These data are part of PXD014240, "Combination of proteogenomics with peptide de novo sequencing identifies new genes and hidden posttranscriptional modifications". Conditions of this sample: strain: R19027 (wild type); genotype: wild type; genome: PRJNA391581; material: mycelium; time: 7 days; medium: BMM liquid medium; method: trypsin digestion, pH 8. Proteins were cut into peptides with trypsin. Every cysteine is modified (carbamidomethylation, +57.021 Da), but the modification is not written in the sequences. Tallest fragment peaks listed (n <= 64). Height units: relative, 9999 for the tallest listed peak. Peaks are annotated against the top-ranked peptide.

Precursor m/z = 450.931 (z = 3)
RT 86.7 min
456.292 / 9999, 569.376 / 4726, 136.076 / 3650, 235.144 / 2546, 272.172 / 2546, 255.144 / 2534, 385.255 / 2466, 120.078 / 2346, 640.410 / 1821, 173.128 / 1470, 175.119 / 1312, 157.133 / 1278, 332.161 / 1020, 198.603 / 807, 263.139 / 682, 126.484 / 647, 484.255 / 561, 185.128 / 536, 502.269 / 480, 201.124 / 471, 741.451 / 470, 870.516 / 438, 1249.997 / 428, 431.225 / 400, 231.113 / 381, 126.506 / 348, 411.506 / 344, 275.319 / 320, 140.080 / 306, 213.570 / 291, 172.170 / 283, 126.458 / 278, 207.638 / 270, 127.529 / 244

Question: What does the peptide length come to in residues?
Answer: 12 residues.

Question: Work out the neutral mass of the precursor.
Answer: The expression (m/z − 1.00728) × 3 evaluates to 1349.771 Da.

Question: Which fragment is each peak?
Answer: {"y4": 456.292, "y5": 569.376, "Imm-Y": 136.076, "a2": 235.144, "y2": 272.172, "y2-NH3": 255.144, "y3": 385.255, "y6": 640.410, "int. SI-CO": 173.128, "y1": 175.119, "int. AL-CO": 157.133, "b3-H2O": 332.161, "b2": 263.139, "int. AL": 185.128, "int. SI": 201.124, "y8-H2O": 870.516}

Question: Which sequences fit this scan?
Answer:
1) YVSIFTALALPR: confident, 99%

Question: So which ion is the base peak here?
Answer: The identity of the m/z 456.292 peak is y4: the last 4 residues (ALPR), charge 1+.

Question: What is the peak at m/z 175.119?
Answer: At m/z 175.119: y1, corresponding to the last residue (R), charge 1+.

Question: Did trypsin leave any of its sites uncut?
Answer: No missed cleavages.

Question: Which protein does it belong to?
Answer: Vacuolar protein sorting-associated protein 35 (SMACR_01064, A0A8S8ZM29), residues 489 to 500.